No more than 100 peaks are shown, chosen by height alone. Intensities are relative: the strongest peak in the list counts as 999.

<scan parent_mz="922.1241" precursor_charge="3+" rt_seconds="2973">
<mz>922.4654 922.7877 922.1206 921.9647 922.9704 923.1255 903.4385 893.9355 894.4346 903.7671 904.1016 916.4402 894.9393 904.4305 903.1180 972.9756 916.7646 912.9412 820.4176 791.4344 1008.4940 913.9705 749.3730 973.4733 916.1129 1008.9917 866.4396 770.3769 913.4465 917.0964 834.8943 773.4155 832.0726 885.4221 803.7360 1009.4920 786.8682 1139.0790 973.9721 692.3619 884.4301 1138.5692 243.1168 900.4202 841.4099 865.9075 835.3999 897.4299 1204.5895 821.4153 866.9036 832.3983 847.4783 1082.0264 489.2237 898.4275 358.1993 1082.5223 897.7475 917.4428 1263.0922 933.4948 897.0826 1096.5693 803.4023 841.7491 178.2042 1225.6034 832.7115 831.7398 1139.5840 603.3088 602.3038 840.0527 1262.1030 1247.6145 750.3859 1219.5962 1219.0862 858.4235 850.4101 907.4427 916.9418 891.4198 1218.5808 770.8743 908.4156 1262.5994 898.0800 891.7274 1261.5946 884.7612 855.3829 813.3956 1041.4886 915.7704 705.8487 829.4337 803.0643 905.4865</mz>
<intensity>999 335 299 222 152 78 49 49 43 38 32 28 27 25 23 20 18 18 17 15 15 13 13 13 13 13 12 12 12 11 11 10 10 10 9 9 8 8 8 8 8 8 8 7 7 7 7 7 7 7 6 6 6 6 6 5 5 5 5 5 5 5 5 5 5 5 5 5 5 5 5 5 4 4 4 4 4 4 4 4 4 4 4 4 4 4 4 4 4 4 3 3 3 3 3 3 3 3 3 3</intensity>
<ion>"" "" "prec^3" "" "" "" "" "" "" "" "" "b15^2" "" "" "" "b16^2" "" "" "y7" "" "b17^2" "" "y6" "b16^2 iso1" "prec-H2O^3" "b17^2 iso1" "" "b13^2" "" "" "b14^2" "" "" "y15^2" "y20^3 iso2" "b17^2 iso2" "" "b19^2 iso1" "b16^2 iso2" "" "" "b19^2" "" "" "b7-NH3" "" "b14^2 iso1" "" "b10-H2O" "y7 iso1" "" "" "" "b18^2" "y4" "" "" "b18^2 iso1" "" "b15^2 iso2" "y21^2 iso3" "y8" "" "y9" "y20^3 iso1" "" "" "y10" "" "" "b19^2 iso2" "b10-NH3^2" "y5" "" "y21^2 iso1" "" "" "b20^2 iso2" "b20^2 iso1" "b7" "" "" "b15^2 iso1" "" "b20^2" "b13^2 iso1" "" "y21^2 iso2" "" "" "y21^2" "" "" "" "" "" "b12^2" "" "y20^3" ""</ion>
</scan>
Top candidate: LEDPFQKHLNSTEEYLAFLC[+57.0215]GPR, probability 0.90
Modified residues: carbamidomethylation on C20; Calculated monoisotopic mass: 2763.3327 Da; Mass error: +6.4 ppm; Bond coverage: 13 of 22; Measured neutral mass: 2763.350 Da; Residues the ladder does not order: L1-E2, P4-K7, L9-T12, G21-R23

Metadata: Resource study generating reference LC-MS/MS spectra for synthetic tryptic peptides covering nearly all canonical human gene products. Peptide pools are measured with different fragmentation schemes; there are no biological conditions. Sample conditions: run type: standard. Peptides were fragmented with HCD. Sample: chemically synthesised peptides.